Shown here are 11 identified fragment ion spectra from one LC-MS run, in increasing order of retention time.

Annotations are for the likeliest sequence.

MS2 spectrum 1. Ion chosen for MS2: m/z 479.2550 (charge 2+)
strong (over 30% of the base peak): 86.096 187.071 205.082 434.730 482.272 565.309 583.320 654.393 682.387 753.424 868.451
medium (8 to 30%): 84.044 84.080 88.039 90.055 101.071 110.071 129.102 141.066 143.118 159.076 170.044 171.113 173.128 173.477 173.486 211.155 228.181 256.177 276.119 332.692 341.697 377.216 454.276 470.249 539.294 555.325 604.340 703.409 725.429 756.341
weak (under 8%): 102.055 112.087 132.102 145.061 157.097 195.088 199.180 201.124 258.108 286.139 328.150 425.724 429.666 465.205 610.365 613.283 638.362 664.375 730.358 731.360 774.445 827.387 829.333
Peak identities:
90.06 y1 +A
205.08 y2 +D
276.12 y3 +A
256.18 b2 +RV
482.27 b4 +PE
583.32 b5 +T
682.39 b6 +V
341.70 b6(2+)
753.42 b7 +A
377.22 b7(2+)
868.45 b8 +D
434.73 b8(2+)
187.07 y2-H2O
258.11 y3-H2O
565.31 b5-H2O
664.38 b6-H2O
332.69 b6-H2O(2+)
425.72 b8-H2O(2+)
228.18 a2
454.28 a4
555.33 a5
654.39 a6
725.43 a7
470.25 prec-H2O(2+)
143.12 VA-CO internal
171.11 VA internal
173.13 TV-CO internal
201.12 TV internal
286.14 VAD internal
328.15 PET internal
613.28 PETVAD internal
84.04 Imm-E-H2O
88.04 Imm-D
102.06 Imm-E
112.09 Imm-R-NH3
Peptide: RVPETVADA
ID confidence: 99%
Monoisotopic mass: 956.4927 Da; Share of listed intensity explained: 74%; Cleavages seen: 6 of 8; From protein: Adrenodoxin, mitochondrial (FDX1, P10109); Taxon: Homo sapiens

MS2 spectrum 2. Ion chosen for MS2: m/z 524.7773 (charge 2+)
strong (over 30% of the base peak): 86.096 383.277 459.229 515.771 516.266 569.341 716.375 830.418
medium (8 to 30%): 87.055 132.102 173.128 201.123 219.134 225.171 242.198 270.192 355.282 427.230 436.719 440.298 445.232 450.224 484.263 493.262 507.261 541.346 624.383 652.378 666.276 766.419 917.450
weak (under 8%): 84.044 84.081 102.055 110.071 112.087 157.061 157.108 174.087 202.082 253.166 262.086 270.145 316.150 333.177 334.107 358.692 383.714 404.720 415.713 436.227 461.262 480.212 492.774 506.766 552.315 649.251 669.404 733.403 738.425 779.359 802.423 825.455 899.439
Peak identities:
132.10 y1 +L
219.13 y2 +S
333.18 y3 +N
480.21 y4 +M(ox)
666.28 y6 +GE
779.36 y7 +I
270.19 b2 +RL
383.28 b3 +I
440.30 b4 +G
569.34 b5 +E
716.38 b6 +M(ox)
358.69 b6(2+)
830.42 b7 +N
415.71 b7(2+)
917.45 b8 +S
459.23 b8(2+)
201.12 y2-H2O
316.15 y3-NH3
649.25 y6-NH3
253.17 b2-NH3
552.32 b5-NH3
652.38 b6-CH4SO
766.42 b7-CH4SO
899.44 b8-H2O
450.22 b8-H2O(2+)
242.20 a2
355.28 a3
541.35 a5
802.42 a7
492.77 prec-CH4SO(2+)
515.77 prec-H2O(2+)
516.27 prec-NH3(2+)
174.09 NS-CO internal
202.08 NS internal
262.09 M(ox)N internal
334.11 GEM(ox) internal
84.04 Imm-E-H2O
86.10 Imm-L/I
87.06 Imm-N
102.06 Imm-E
112.09 Imm-R-NH3
Peptide: RLIGEM(ox)NSL
ID confidence: 99%
Monoisotopic mass: 1047.5383 Da; Share of listed intensity explained: 83%; Cleavages seen: 7 of 8; From protein: Syntaxin-18 (STX18, Q9P2W9); Taxon: Homo sapiens

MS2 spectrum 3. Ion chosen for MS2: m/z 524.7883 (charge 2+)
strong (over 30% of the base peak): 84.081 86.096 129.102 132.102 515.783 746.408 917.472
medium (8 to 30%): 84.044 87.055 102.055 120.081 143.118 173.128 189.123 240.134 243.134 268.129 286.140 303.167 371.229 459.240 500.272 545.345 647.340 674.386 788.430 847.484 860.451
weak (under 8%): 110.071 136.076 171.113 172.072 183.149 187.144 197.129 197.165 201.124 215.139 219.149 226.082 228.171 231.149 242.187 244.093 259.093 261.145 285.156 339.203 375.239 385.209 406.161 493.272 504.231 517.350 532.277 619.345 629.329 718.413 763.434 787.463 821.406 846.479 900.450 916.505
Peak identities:
132.10 y1 +L
189.12 y2 +G
303.17 y3 +N
242.19 b2 +KL
371.23 b3 +E
500.27 b4 +E
647.34 b5 +F
746.41 b6 +V
860.45 b7 +N
917.47 b8 +G
459.24 b8(2+)
171.11 y2-H2O
285.16 y3-H2O
286.14 y3-NH3
385.21 y4-NH3
532.28 y5-NH3
629.33 b5-H2O
900.45 b8-NH3
619.35 a5
718.41 a6
515.78 prec-H2O(2+)
172.07 NG internal
215.14 LE-CO internal
243.13 LE internal
259.09 EE internal
406.16 EEF internal
84.04 Imm-E-H2O
84.08 Imm-K-NH3
86.10 Imm-L/I
87.06 Imm-N
102.06 Imm-E
120.08 Imm-F
Peptide: KLEEFVNGL
ID confidence: 99%
Monoisotopic mass: 1047.5601 Da; Share of listed intensity explained: 69%; Cleavages seen: 7 of 8; From protein: Regulation of nuclear pre-mRNA domain-containing protein 2 (RPRD2, Q5VT52); Taxon: Homo sapiens

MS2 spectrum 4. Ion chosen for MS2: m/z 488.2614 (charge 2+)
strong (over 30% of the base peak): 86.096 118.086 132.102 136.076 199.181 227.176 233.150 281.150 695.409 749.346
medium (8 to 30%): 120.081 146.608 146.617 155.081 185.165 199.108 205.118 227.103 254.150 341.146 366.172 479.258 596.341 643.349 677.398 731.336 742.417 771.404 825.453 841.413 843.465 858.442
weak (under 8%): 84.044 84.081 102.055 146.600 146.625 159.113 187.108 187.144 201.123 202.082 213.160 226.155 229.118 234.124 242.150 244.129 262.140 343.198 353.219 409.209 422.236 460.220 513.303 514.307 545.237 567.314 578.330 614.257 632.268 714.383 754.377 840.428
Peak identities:
118.09 y1 +V
205.12 y2 +S
262.14 y3 +G
409.21 y4 +F
749.35 y7 +PEN
227.18 b2 +IL
567.31 b5 +PEN
714.38 b6 +F
771.40 b7 +G
858.44 b8 +S
187.11 y2-H2O
244.13 y3-H2O
731.34 y7-H2O
754.38 b7-NH3
840.43 b8-H2O
841.41 b8-NH3
199.18 a2
479.26 prec-H2O(2+)
199.11 PE-CO internal
227.10 PE internal
341.15 PEN internal
545.24 PENFG internal
632.27 PENFGS internal
84.04 Imm-E-H2O
86.10 Imm-L/I
102.06 Imm-E
120.08 Imm-F
Peptide: ILPENFGSV
ID confidence: 99%
Monoisotopic mass: 974.5073 Da; Share of listed intensity explained: 52%; Cleavages seen: 5 of 8; From protein: Neuropeptide Y receptor type 5 (NPY5R, Q15761); Taxon: Homo sapiens

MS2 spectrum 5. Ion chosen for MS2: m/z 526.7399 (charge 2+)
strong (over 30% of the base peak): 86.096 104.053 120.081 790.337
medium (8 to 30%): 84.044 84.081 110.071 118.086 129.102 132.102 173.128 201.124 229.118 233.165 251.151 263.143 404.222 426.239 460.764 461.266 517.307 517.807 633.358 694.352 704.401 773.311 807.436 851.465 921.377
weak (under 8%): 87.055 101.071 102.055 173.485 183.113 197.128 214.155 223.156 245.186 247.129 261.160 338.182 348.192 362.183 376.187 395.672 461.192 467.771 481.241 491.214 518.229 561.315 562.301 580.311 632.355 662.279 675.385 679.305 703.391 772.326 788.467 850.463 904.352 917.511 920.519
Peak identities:
132.10 y1 +L
263.14 y2 +M
261.16 b2 +FL
376.19 b3 +D
491.21 b4 +D
662.28 b6 +GN
790.34 b7 +Q
921.38 b8 +M
772.33 b7-H2O
773.31 b7-NH3
904.35 b8-NH3
233.17 a2
348.19 a3
518.23 prec-NH3(2+)
201.12 LD-CO internal
229.12 LD internal
84.04 Imm-Q-NH3
86.10 Imm-L/I
87.06 Imm-N
101.07 Imm-Q
104.05 Imm-M
120.08 Imm-F
Peptide: FLDDGNQML
ID confidence: 99%
Monoisotopic mass: 1051.4644 Da; Share of listed intensity explained: 51%; Cleavages seen: 6 of 8; From protein: Cytoplasmic dynein 2 heavy chain 1 (DYNC2H1, Q8NCM8); Taxon: Homo sapiens

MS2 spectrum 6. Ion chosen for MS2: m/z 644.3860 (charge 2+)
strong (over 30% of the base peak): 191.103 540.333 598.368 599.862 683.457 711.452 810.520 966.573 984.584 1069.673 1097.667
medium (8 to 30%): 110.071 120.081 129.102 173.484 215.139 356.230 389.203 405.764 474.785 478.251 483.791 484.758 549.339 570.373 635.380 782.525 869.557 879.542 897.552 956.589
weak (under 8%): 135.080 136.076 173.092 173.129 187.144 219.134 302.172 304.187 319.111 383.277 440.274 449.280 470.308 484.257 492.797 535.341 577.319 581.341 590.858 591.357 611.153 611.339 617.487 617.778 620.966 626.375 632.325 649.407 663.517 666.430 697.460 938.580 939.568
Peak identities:
191.10 y2 +TA
304.19 y3 +I
478.25 y5 +SS
577.32 y6 +V
383.28 b3 +RLI
470.31 b4 +S
598.37 b5 +Q
711.45 b6 +I
356.23 b6(2+)
810.52 b7 +V
405.76 b7(2+)
897.55 b8 +S
449.28 b8(2+)
984.58 b9 +S
492.80 b9(2+)
1097.67 b10 +I
549.34 b10(2+)
599.86 b11(2+) +T
173.09 y2-H2O
581.34 b5-NH3
879.54 b8-H2O
440.27 b8-H2O(2+)
966.57 b9-H2O
483.79 b9-H2O(2+)
540.33 b10-H2O(2+)
590.86 b11-H2O(2+)
570.37 a5
683.46 a6
782.53 a7
869.56 a8
956.59 a9
1069.67 a10
635.38 prec-H2O(2+)
187.14 IT-CO internal
215.14 IT internal
302.17 SIT internal
389.20 SSIT internal
591.36 b11-H2O(2+)+i
Peptide: RLISQIVSSITA
ID confidence: 99%
Monoisotopic mass: 1286.7558 Da; Share of listed intensity explained: 85%; Cleavages seen: 9 of 11

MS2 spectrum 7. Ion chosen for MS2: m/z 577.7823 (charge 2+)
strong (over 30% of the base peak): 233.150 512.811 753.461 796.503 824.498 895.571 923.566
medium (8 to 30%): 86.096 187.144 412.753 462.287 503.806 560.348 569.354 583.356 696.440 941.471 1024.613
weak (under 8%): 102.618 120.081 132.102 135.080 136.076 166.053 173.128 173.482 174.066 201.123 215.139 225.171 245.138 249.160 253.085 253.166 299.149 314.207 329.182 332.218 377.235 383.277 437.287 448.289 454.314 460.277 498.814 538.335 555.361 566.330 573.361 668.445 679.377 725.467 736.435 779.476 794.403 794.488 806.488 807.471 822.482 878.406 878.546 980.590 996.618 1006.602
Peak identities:
166.05 y1 +M(ox)
253.09 y2 +S
878.41 y7
249.16 a2
86.10 Imm-L/I
120.08 Imm-F
136.08 Imm-Y
Peptide: YLLDHFLSM(ox)
ID confidence: 85%
Monoisotopic mass: 1153.5478 Da; Share of listed intensity explained: 4%; Cleavages seen: 3 of 8; From protein: Kinesin-like protein KIF21A (KIF21A, Q7Z4S6); Taxon: Homo sapiens
Apparently also in the isolation window: RLLAEIGAVTL (2+, m/z 578.36): y1 132.10, y2 233.15, y3 332.22, b3 383.28, b4 454.31, y5 460.28, y6 573.36, b5 583.36, b6 696.44, b7 753.46, b8 824.50, b9 923.57, b10 1024.61

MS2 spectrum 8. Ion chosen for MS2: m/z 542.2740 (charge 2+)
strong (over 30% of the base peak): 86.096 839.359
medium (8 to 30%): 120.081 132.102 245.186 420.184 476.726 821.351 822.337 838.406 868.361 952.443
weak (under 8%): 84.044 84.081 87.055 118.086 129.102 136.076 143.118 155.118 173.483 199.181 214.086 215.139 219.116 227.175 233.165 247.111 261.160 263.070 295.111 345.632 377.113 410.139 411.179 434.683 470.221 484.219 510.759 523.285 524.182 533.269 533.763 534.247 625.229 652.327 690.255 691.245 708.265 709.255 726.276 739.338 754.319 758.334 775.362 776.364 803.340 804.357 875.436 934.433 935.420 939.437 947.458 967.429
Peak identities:
132.10 y1 +I
245.19 y2 +L
295.11 b2 +FM(ox)
410.14 b3 +D
524.18 b4 +N
625.23 b5 +T
726.28 b6 +T
839.36 b7 +L
952.44 b8 +L
227.18 y2-H2O
708.27 b6-H2O
709.26 b6-NH3
775.36 b7-CH4SO
821.35 b7-H2O
822.34 b7-NH3
934.43 b8-H2O
935.42 b8-NH3
533.27 prec-H2O(2+)
533.76 prec-NH3(2+)
215.14 TL internal
263.07 M(ox)D internal
377.11 M(ox)DN internal
86.10 Imm-L/I
87.06 Imm-N
120.08 Imm-F
Peptide: FM(ox)DNTTLLI
ID confidence: 99%
Monoisotopic mass: 1082.5318 Da; Share of listed intensity explained: 62%; Cleavages seen: 7 of 8; From protein: Serine/threonine-protein kinase Nek9 (NEK9, Q8TD19); Taxon: Homo sapiens

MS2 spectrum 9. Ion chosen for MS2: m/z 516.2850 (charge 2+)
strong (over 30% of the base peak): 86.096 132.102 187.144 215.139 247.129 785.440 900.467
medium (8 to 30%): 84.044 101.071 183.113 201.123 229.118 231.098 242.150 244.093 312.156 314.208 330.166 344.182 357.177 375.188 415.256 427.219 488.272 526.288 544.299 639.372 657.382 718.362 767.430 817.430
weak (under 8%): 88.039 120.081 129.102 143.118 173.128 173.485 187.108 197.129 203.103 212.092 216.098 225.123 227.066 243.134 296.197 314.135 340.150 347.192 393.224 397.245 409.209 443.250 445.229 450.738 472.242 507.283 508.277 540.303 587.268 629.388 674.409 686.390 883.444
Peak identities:
132.10 y1 +L
247.13 y2 +D
375.19 y3 +Q
488.27 y4 +L
718.36 y6 +TE
817.43 y7 +V
215.14 b2 +TL
314.21 b3 +V
415.26 b4 +T
544.30 b5 +E
657.38 b6 +L
785.44 b7 +Q
900.47 b8 +D
229.12 y2-H2O
357.18 y3-H2O
197.13 b2-H2O
296.20 b3-H2O
397.25 b4-H2O
526.29 b5-H2O
639.37 b6-H2O
767.43 b7-H2O
883.44 b8-NH3
187.14 a2
629.39 a6
507.28 prec-H2O(2+)
173.13 VT-CO internal
183.11 VT-H2O internal
201.12 VT internal
203.10 TE-CO internal
216.10 QD-CO internal
225.12 EL-H2O internal
231.10 TE internal
242.15 LQ internal
243.13 EL internal
244.09 QD internal
312.16 VTE-H2O internal
330.17 VTE internal
344.18 TEL internal
443.25 LVTE internal
472.24 TELQ internal
84.04 Imm-E-H2O
86.10 Imm-L/I
88.04 Imm-D
101.07 Imm-Q
Peptide: TLVTELQDL
ID confidence: 99%
Monoisotopic mass: 1030.5546 Da; Share of listed intensity explained: 89%; Cleavages seen: 7 of 8; From protein: Tetratricopeptide repeat protein 27 (TTC27, Q6P3X3); Taxon: Homo sapiens

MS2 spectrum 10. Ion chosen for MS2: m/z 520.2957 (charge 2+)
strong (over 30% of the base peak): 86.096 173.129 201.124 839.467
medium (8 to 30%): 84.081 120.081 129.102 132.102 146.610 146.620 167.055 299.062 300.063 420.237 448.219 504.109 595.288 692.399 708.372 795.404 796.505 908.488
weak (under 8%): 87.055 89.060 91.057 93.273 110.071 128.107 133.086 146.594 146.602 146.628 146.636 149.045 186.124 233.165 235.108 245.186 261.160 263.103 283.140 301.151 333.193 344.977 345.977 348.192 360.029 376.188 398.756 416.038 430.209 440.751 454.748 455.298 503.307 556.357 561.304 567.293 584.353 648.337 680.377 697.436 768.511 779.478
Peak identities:
132.10 y1 +L
245.19 y2 +L
692.40 y6
839.47 y7 +F
420.24 y7(2+)
201.12 b2 +SI
348.19 b3 +F
648.34 b6 +GKD
795.40 b7 +F
908.49 b8 +L
454.75 b8(2+)
173.13 a2
186.12 GK internal
233.17 IF-CO internal
235.11 DF-CO internal
261.16 IF internal
263.10 DF internal
301.15 GKD internal
333.19 FGK internal
376.19 DFL internal
448.22 FGKD internal
84.08 Imm-K-NH3
86.10 Imm-L/I
120.08 Imm-F
Peptide: SIFGKDFLL
ID confidence: 99%
Monoisotopic mass: 1038.5750 Da; Share of listed intensity explained: 62%; Cleavages seen: 5 of 8; From protein: Serine protease 23 (PRSS23, O95084); Taxon: Homo sapiens

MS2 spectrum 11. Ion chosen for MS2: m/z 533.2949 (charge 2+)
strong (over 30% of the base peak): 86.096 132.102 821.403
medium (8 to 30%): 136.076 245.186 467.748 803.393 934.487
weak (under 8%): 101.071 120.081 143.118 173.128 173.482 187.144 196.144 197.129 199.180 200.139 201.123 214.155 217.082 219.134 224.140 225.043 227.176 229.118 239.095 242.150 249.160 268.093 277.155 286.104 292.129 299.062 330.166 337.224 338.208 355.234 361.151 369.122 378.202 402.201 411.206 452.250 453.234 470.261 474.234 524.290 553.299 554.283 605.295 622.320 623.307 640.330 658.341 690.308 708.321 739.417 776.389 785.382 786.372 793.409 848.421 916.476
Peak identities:
132.10 y1 +L
245.19 y2 +L
242.15 b2 +QL
355.23 b3 +L
470.26 b4 +D
658.34 b6 +TS
821.40 b7 +Y
934.49 b8 +L
227.18 y2-H2O
224.14 b2-H2O
337.22 b3-H2O
338.21 b3-NH3
452.25 b4-H2O
453.23 b4-NH3
553.30 b5-H2O
554.28 b5-NH3
640.33 b6-H2O
803.39 b7-H2O
916.48 b8-H2O
101.07 a1
214.16 a2
793.41 a7
524.29 prec-H2O(2+)
201.12 LD-CO internal
217.08 DT internal
229.12 LD internal
249.16 YL-CO internal
277.16 YL internal
330.17 LDT internal
86.10 Imm-L/I
136.08 Imm-Y
Peptide: QLLDTSYLL
ID confidence: 99%
Monoisotopic mass: 1064.5754 Da; Share of listed intensity explained: 77%; Cleavages seen: 6 of 8; From protein: AP-5 complex subunit beta-1 (AP5B1, Q2VPB7); Taxon: Homo sapiens

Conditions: The analysed material came from Homo sapiens. The study characterises the HLA class I immunopeptidome of an Ewing sarcoma cell line expressing HLA-A*02:01 to find presented epitopes of the tumour-associated antigen LOXHD1. Cells were analysed before and after interferon gamma exposure, and the eluted peptides were fractionated into pools before LC-MS. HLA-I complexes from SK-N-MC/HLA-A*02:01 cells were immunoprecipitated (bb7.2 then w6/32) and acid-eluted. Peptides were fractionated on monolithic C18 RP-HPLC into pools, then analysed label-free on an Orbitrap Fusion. The sample: run type: fraction series; strain: SK-N-MC expressing HLA-A*02:01; material: cells; health: Ewing sarcoma; treatment: interferon gamma; dose: 100 IU/mL; time: 24 h; extract: HLA class I peptides (bb7.2 immunoprecipitation); fraction: 1. Take into account that no protease digestion was applied to these peptides. Instrument: Orbitrap Fusion (fragmentation by HCD).